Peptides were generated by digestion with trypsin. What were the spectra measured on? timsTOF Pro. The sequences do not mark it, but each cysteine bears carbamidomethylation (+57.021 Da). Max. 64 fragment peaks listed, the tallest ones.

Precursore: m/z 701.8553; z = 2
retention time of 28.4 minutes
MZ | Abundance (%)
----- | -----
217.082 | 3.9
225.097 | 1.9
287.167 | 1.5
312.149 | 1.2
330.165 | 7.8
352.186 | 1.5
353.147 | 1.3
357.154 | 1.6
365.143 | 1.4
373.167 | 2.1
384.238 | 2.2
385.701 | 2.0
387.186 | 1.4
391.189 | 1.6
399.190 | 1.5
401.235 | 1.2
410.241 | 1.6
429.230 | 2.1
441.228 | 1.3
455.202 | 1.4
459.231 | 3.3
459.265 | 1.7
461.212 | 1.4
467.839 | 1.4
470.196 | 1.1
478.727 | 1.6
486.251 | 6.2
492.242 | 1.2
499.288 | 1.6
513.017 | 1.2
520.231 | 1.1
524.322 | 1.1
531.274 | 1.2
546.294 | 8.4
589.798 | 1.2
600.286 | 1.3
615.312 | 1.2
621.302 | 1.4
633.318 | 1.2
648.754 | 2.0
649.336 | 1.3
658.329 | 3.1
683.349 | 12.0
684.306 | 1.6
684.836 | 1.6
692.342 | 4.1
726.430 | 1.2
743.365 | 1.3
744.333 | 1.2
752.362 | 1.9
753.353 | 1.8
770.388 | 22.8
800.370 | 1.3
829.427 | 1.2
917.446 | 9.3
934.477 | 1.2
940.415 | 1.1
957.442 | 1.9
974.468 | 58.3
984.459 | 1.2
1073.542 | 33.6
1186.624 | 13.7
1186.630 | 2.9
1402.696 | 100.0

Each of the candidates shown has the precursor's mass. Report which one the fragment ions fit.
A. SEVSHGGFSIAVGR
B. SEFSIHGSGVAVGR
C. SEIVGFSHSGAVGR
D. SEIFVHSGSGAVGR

It is C, SEIVGFSHSGAVGR.

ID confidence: confident
Marked peaks: b2 217.082; internal SH 225.097; b3-H2O 312.149; b3 330.165; y8++ 385.701; a4 401.235; b4 429.230; y9++ 459.231; y5 459.265; y10-H2O++ 478.727; b5 486.251; b10-H2O++ 492.242; y6 546.294; b6-H2O 615.312; b6 633.318; y13-H2O++ 649.336; y13++ 658.329; y7 683.349; y8-H2O 752.362; y8-NH3 753.353; y8 770.388; y9 917.446; y10-NH3 957.442; y10 974.468; y11 1073.542; y12 1186.630; precursor 1402.696